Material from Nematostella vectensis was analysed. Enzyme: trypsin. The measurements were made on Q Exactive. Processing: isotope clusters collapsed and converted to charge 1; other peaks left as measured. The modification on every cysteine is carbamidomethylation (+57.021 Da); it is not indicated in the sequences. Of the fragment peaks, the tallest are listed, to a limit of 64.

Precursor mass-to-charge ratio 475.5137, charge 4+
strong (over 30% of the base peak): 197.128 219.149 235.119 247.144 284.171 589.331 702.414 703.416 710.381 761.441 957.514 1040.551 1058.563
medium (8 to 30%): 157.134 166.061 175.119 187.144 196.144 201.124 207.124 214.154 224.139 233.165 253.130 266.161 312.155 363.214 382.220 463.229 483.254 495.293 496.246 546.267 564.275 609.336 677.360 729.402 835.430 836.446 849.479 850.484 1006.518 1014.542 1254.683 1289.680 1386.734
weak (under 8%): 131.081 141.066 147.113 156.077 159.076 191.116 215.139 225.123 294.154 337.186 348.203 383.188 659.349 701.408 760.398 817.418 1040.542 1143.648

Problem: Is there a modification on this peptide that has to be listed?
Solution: No, there is none to report.

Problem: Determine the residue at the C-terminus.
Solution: Residue: lysine (K).

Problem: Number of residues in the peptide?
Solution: 17 residues.

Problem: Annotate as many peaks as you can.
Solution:
147.11 → y1
191.12 → y3^2
214.15 → a2
224.14 → b2-H2O
225.12 → b2-NH3
266.16 → y2-H2O
284.17 → y2
312.16 → b3-NH3
348.20 → int(IPH)
363.21 → y3-H2O
383.19 → b4-NH3
463.23 → int(PHLD)
495.29 → b5-H2O
496.25 → y4
564.28 → int(PHLDT)
609.34 → y5
677.36 → int(PHLDTI)
710.38 → y6
729.40 → b7-H2O
957.51 → b9-H2O
1058.56 → b10-H2O
1289.68 → y11
1386.73 → y12

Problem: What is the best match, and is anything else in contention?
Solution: QLSAIPHLDTITIDPHK
Reliability: 99%

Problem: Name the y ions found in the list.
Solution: y1, y2, y3, y4, y5, y6, y11 and y12.

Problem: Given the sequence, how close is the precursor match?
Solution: The theoretical m/z is 475.5138, which gives an error of -0.2 ppm.

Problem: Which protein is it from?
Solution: Uncharacterized protein (NEMVEDRAFT_v1g208016, A7S7J3), residues 417 to 433 (other genes whose proteins hold it: 2).